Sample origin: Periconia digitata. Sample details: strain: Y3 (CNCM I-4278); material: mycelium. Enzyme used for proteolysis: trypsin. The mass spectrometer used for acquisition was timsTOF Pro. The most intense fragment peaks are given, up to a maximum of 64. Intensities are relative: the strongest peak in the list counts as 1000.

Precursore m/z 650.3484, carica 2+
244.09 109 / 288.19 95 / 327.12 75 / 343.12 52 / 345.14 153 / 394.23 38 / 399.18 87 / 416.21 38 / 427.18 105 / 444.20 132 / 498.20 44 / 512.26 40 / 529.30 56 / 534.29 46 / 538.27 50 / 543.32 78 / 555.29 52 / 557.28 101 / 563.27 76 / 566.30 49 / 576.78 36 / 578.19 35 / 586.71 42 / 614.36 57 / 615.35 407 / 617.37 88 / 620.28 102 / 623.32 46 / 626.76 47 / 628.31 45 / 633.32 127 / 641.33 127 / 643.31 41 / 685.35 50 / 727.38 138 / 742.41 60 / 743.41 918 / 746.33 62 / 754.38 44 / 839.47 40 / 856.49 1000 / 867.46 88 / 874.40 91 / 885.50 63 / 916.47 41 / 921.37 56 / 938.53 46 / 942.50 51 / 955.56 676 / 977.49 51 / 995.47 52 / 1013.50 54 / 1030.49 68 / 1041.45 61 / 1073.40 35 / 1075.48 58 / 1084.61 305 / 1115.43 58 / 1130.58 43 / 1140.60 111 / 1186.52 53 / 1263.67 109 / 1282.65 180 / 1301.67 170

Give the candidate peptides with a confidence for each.
TNEVLQNNVLR - near certain, 99%

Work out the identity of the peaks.
NE internal (244.09); b3 (345.14); a4 (416.21); b4-NH3 (427.18); b4 (444.20); y9-NH3++ (534.29); y5 (615.35); b6 (685.35); y6 (743.41); y7-NH3 (839.47); y7 (856.49); y8-NH3 (938.53); y8 (955.56); b9-NH3 (995.47); y9 (1084.61)

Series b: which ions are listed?
b3, b4 and b6.

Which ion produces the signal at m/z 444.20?
mz=444.20; ion=b4; description=the first 4 residues (TNEV), charge 1+